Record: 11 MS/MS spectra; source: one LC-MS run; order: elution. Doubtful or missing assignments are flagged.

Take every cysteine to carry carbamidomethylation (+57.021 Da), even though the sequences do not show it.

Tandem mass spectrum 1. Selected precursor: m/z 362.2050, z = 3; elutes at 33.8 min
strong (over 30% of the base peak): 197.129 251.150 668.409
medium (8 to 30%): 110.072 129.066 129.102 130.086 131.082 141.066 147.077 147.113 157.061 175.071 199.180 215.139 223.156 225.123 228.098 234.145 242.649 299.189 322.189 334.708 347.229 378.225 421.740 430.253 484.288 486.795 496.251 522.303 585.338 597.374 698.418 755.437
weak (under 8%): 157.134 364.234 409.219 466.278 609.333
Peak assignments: 147.11 y1 +K, 234.15 y2 +S, 347.23 y3 +L, 484.29 y4 +H, 242.65 y4^2, 597.37 y5 +L, 299.19 y5^2, 668.41 y6 +A, 334.71 y6^2, 755.44 y7 +S, 378.23 y7^2, 421.74 y8^2 +S, 129.10 y1-H2O, 130.09 y1-NH3, 466.28 y4-H2O, 225.12 b2-H2O, 215.14 a2, 147.08 internal-SS-CO, 157.06 internal-SS-H2O, 175.07 internal-SS, 223.16 internal-LH-CO, 251.15 internal-LH, 322.19 internal-ALH, 364.23 internal-LHL, 409.22 internal-SALH, 110.07 Imm-H
Likeliest peptide: ELSSALHLSK
Probability: 0.99
Intensity explained: 66% | From protein: N-terminal EF-hand calcium-binding protein 1 (NECAB1, Q8N987)

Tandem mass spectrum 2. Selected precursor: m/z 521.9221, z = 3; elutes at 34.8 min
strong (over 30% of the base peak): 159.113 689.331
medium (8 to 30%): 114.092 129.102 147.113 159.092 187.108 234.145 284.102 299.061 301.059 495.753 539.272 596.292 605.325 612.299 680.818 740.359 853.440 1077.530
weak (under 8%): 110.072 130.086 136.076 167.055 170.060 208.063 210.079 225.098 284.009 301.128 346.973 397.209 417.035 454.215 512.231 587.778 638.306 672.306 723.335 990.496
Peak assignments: 147.11 y1 +K, 234.15 y2 +S, 397.21 y3 +Y, 612.30 y5 +TN, 740.36 y6 +Q, 853.44 y7 +L, 990.50 y8 +H, 495.75 y8^2, 1077.53 y9 +S, 539.27 y9^2, 596.29 y10^2 +N, 689.33 y11^2 +W, 187.11 b2 +SV, 129.10 y1-H2O, 130.09 y1-NH3, 723.34 y6-NH3, 587.78 y10-NH3^2, 680.82 y11-NH3^2, 159.11 a2, 225.10 internal-SH, 301.13 internal-WN, 110.07 Imm-H, 136.08 Imm-Y, 159.09 Imm-W
Likeliest peptide: SVWNSHLQTNYSK
Probability: 0.99
Intensity explained: 73% | From protein: N-terminal EF-hand calcium-binding protein 1 (NECAB1, Q8N987)

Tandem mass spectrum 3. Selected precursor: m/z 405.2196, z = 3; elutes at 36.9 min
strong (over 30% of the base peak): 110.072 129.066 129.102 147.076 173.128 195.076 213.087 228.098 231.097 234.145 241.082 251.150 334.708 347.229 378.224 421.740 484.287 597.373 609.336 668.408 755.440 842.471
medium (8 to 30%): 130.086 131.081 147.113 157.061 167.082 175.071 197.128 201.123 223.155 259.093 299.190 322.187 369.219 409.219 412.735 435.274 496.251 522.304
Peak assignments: 147.11 y1 +K, 234.15 y2 +S, 347.23 y3 +L, 484.29 y4 +H, 597.37 y5 +L, 299.19 y5^2, 668.41 y6 +A, 334.71 y6^2, 755.44 y7 +S, 378.22 y7^2, 842.47 y8 +S, 421.74 y8^2, 259.09 b2 +EE, 129.10 y1-H2O, 130.09 y1-NH3, 369.22 y7-H2O^2, 412.74 y8-H2O^2, 241.08 b2-H2O, 231.10 a2, 147.08 internal-SS-CO, 157.06 internal-SS-H2O, 173.13 internal-LS-CO, 175.07 internal-SS, 201.12 internal-LS, 223.16 internal-LH-CO, 251.15 internal-LH, 322.19 internal-ALH, 409.22 internal-SALH, 435.27 internal-ALHL, 110.07 Imm-H
Likeliest peptide: EELSSALHLSK
Probability: 0.99
Intensity explained: 79% | From protein: N-terminal EF-hand calcium-binding protein 1 (NECAB1, Q8N987)

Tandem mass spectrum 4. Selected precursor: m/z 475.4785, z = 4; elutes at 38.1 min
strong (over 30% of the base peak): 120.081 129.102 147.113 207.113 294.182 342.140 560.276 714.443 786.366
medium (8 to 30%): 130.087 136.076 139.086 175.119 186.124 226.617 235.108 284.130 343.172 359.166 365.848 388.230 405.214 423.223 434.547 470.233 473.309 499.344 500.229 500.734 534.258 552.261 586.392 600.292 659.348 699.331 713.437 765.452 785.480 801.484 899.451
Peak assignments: 600.29 y10^2, 343.17 b3 +RAD, 500.73 b9^2, 534.26 y9-NH3^2, 120.08 Imm-F
Likeliest peptide: RADKNDDGKLSFEEFQ
Probability: 0.60

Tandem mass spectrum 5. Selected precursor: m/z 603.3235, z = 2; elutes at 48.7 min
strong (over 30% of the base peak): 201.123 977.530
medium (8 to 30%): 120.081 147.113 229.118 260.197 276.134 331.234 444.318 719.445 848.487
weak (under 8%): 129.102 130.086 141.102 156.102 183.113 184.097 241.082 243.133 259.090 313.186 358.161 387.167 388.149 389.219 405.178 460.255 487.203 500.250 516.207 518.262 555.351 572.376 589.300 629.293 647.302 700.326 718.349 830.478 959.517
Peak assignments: 147.11 y1 +K, 260.20 y2 +L, 331.23 y3 +A, 444.32 y4 +L, 572.38 y5 +Q, 719.45 y6 +F, 848.49 y7 +E, 977.53 y8 +E, 229.12 b2 +DL, 358.16 b3 +E, 487.20 b4 +E, 129.10 y1-H2O, 130.09 y1-NH3, 555.35 y5-NH3, 830.48 y7-H2O, 959.52 y8-H2O, 201.12 a2, 243.13 internal-LE, 276.13 internal-FQ, 313.19 internal-QLA, 387.17 internal-EFQ-H2O, 389.22 internal-FQL, 405.18 internal-EFQ, 460.26 internal-FQLA, 518.26 internal-EFQL, 120.08 Imm-F
Likeliest peptide: DLEEFQLALK
Probability: 0.99
Intensity explained: 86% | From protein: N-terminal EF-hand calcium-binding protein 1 (NECAB1, Q8N987)

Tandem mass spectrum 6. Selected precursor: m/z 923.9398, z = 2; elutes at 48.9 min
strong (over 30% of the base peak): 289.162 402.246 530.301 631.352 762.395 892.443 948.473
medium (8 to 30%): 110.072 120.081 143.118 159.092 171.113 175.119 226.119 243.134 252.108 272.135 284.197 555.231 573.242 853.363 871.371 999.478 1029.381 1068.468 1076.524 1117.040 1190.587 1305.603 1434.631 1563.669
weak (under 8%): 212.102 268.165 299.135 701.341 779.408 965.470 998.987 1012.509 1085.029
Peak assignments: 175.12 y1 +R, 289.16 y2 +N, 402.25 y3 +I, 530.30 y4 +Q, 631.35 y5 +T, 762.40 y6 +M, 948.47 y7 +W, 1076.52 y8 +Q, 1305.60 y10 +DN, 171.11 b2 +GL, 284.20 b3 +L, 272.14 y2-NH3, 1068.47 b9-NH3, 143.12 a2, 243.13 internal-LE, 159.09 Imm-W
Likeliest peptide: GLLEEDNQWMTQINR
Probability: 0.99
Intensity explained: 60% | From protein: N-terminal EF-hand calcium-binding protein 1 (NECAB1, Q8N987)

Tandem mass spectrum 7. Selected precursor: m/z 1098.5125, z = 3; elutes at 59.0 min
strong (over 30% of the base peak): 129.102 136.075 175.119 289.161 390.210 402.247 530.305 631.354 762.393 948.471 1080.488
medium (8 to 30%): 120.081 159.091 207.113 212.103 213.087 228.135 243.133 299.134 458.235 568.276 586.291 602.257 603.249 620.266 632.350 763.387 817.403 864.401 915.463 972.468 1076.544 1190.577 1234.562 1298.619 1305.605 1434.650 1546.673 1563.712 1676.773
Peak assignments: 175.12 y1 +R, 289.16 y2 +N, 402.25 y3 +I, 530.31 y4 +Q, 631.35 y5 +T, 762.39 y6 +M, 948.47 y7 +W, 1076.54 y8 +Q, 1190.58 y9 +N, 1305.61 y10 +D, 1434.65 y11 +E, 1676.77 y13 +LE, 972.47 y16^2 +PGL, 620.27 b6, 1546.67 y12-NH3, 602.26 b6-H2O, 603.25 b6-NH3, 207.11 a2, 212.10 internal-PN, 228.14 internal-IN, 243.13 internal-LE, 299.13 internal-SPN, 120.08 Imm-F, 159.09 Imm-W
Likeliest peptide: SFSPNSPQFN[+0.9840]VSGPGLLEEDNQWMTQINR
Probability: 0.55
Could also be: SFSPNSPQ[+0.9840]FNVSGPGLLEEDNQWMTQINR, probability 0.30; SFSPNSPQFNVSGPGLLEEDNQWMTQINR picked at isotope +1, probability 0.15
From protein: N-terminal EF-hand calcium-binding protein 1 (NECAB1, Q8N987)

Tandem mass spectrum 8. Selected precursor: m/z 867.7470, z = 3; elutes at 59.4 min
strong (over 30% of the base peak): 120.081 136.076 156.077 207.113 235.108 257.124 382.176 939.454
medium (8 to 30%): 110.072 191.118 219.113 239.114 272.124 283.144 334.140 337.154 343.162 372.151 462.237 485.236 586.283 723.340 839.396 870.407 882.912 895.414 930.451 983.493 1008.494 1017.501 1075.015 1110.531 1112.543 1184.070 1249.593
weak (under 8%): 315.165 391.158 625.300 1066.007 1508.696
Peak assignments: 156.08 y1 +H, 257.12 y2 +T, 372.15 y3 +D, 485.24 y4 +I, 586.28 y5 +T, 723.34 y6 +H, 870.41 y7 +F, 983.49 y8 +L, 1112.54 y9 +E, 1249.59 y10 +H, 625.30 y10^2, 839.40 y14^2, 882.91 y15^2 +S, 939.45 y16^2 +L, 1017.50 y18^2 +GV, 1075.02 y19^2 +D, 1184.07 y21^2 +FA, 235.11 b2 +AY, 382.18 b3 +F, 239.11 y2-H2O, 930.45 y16-H2O^2, 1066.01 y19-H2O^2, 207.11 a2, 191.12 internal-FA-CO, 219.11 internal-FA, 272.12 internal-DGV, 334.14 internal-FAD, 343.16 internal-ADGV, 391.16 internal-FADG, 110.07 Imm-H, 120.08 Imm-F, 136.08 Imm-Y
Likeliest peptide: AYFADGVLSGEELHELFHTIDTH
Probability: 0.99
Intensity explained: 90% | From protein: N-terminal EF-hand calcium-binding protein 1 (NECAB1, Q8N987)

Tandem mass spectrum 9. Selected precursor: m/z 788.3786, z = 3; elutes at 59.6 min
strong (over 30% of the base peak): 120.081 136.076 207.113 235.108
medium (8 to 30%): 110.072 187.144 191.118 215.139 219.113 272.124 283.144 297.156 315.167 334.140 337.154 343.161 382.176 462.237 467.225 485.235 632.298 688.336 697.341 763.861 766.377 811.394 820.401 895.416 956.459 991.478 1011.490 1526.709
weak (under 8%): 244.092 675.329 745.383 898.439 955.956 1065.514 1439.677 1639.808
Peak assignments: 485.24 y4, 632.30 y5 +F, 745.38 y6 +L, 1011.49 y8 +HE, 1439.68 y12, 1526.71 y13 +S, 763.86 y13^2, 1639.81 y14 +L, 820.40 y14^2, 898.44 y16^2 +GV, 955.96 y17^2 +D, 991.48 y18^2 +A, 235.11 b2 +AY, 382.18 b3 +F, 467.23 y4-H2O, 811.39 y14-H2O^2, 207.11 a2, 187.14 internal-TI-CO, 191.12 internal-FA-CO, 215.14 internal-TI, 219.11 internal-FA, 244.09 internal-ADG, 272.12 internal-DGV, 334.14 internal-FAD, 343.16 internal-ADGV, 110.07 Imm-H, 120.08 Imm-F, 136.08 Imm-Y, 956.46 y17^2+i
Likeliest peptide: AYFADGVLSGEELHELFHTID
Probability: 0.99
Intensity explained: 85% | From protein: N-terminal EF-hand calcium-binding protein 1 (NECAB1, Q8N987)

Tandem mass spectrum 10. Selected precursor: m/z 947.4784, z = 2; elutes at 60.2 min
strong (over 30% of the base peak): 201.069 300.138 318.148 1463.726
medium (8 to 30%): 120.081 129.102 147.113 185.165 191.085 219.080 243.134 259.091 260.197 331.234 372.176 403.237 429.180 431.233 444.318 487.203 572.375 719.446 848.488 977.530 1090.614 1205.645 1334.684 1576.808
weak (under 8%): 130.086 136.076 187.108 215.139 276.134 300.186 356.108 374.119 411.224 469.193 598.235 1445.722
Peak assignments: 147.11 y1 +K, 260.20 y2 +L, 331.23 y3 +A, 444.32 y4 +L, 572.38 y5 +Q, 719.45 y6 +F, 848.49 y7 +E, 977.53 y8 +E, 1090.61 y9 +L, 1205.65 y10 +D, 1334.68 y11 +E, 1463.73 y12 +E, 1576.81 y13 +I, 219.08 b2 +MS, 318.15 b3 +V, 431.23 b4 +I, 129.10 y1-H2O, 130.09 y1-NH3, 1445.72 y12-H2O, 201.07 b2-H2O, 300.14 b3-H2O, 191.09 a2, 403.24 a4, 187.11 internal-SV, 215.14 internal-IE-CO, 243.13 internal-IE, 259.09 internal-EE, 276.13 internal-FQ, 356.11 internal-EED-H2O, 372.18 internal-IEE, 374.12 internal-EED, 487.20 internal-IEED, 120.08 Imm-F
Likeliest peptide: MSVIEEDLEEFQLALK
Probability: 0.99
Intensity explained: 92% | From protein: N-terminal EF-hand calcium-binding protein 1 (NECAB1, Q8N987)

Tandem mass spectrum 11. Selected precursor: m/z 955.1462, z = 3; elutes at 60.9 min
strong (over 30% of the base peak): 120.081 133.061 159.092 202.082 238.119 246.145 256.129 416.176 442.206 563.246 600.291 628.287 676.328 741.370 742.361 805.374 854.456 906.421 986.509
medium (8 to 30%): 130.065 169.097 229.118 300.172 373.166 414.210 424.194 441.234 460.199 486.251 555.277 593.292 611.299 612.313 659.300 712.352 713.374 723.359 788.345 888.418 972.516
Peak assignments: 133.06 y1 +N, 246.15 y2 +L, 986.51 y8, 202.08 b2 +SN, 416.18 b4 +VD, 563.25 b5 +F, 676.33 b6 +L, 805.37 b7 +E, 906.42 b8 +T, 229.12 y2-NH3, 659.30 b6-NH3, 788.35 b7-NH3, 888.42 b8-H2O, 169.10 internal-PA, 238.12 internal-PAS-H2O, 256.13 internal-PAS, 300.17 internal-WI, 373.17 internal-WW, 441.23 internal-LETP, 442.21 internal-PASW, 460.20 internal-SWW, 486.25 internal-WWI, 628.29 internal-PASWW, 741.37 internal-PASWWI, 120.08 Imm-F, 159.09 Imm-W
Likeliest peptide: SNVDFLETPELTSTMLVPASWWILN
Probability: 0.90
Intensity explained: 75% | From protein: N-terminal EF-hand calcium-binding protein 1 (NECAB1, Q8N987)

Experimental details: Species: Homo sapiens. Fragmentation was done with HCD.